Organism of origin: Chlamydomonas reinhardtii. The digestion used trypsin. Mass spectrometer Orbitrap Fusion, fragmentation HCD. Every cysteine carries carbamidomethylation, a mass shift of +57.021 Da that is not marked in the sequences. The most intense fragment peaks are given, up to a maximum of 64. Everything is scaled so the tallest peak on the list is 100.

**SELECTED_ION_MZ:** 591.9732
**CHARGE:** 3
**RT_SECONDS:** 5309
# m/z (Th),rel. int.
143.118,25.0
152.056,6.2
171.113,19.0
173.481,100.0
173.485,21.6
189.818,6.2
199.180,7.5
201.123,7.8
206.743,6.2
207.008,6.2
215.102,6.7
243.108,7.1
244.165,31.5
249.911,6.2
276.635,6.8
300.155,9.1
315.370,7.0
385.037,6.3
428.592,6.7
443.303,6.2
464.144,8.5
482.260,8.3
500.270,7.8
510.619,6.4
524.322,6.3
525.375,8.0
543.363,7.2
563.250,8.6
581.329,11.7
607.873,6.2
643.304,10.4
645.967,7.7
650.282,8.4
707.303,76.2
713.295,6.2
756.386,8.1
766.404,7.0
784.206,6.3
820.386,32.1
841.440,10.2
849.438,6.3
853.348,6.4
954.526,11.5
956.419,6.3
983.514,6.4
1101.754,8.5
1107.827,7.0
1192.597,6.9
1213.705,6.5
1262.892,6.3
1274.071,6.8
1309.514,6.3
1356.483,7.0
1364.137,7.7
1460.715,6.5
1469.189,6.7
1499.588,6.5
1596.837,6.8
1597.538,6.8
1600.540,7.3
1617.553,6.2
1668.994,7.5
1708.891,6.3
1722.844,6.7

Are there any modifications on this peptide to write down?
Yes, this peptide carries oxidation on M14.

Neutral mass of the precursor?
Multiplying (m/z − 1.00728) by 3 gives a neutral mass of 1772.898 Da.

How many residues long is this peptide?
Peptide length = 17 residues.

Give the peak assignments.
143.118	a2
171.113	b2
244.165	y2
300.155	b3
482.260	b5-H2O
500.270	b5
563.250	y5
581.329	b6-H2O
643.304	y7-CH4SO
650.282	y6
707.303	y7
756.386	y8-CH4SO
820.386	y8
841.440	b8
954.526	b9
983.514	y10-CH4SO

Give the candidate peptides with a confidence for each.
AVEVTVQNLIGSGM[Oxidation]DPK (confidence 99%)

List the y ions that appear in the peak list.
y2, y5, y6, y7 and y8.

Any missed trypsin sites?
Zero.

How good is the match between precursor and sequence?
Taking 591.9732 as the calculated m/z, the error equals 0.0 ppm.